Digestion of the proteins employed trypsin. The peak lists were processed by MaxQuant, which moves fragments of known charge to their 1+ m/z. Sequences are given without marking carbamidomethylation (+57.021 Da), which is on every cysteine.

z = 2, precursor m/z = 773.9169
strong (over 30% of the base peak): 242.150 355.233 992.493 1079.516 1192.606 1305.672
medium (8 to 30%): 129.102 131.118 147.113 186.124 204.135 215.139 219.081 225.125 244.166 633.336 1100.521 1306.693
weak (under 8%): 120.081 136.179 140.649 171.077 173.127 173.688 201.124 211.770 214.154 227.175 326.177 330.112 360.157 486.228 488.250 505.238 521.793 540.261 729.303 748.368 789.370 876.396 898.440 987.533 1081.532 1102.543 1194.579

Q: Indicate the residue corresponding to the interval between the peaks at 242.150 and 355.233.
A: Subtraction gives 113.083, which matches the residue mass of leucine or isoleucine (L/I) (113.084).

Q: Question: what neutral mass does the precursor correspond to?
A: Multiplying (m/z − 1.00728) by 2 gives a neutral mass of 1545.819 Da.

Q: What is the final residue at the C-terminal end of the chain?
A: K, that is, lysine.

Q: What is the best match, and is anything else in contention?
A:
  LQLLSPFDKWDGK: 0.99

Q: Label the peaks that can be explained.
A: imm. F = 120.081, y1-H2O = 129.102, y1 = 147.113, internal LS-CO = 173.127, y2-H2O = 186.124, internal LS = 201.124, y2 = 204.135, a2 = 214.154, b2-NH3 = 225.125, internal LL = 227.175, b2 = 242.150, b3 = 355.233, internal PFD = 360.157, internal PFDK = 488.250, y4 = 505.238, b9²⁺ = 521.793, y9²⁺ = 540.261, y5 = 633.336, y6 = 748.368, y8 = 992.493, y9 = 1079.516, y10 = 1192.606, y11 = 1305.672

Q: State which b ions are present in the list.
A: b2, b3 and b9.

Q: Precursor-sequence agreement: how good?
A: A theoretical m/z of 773.9168 puts the error at +0.1 ppm.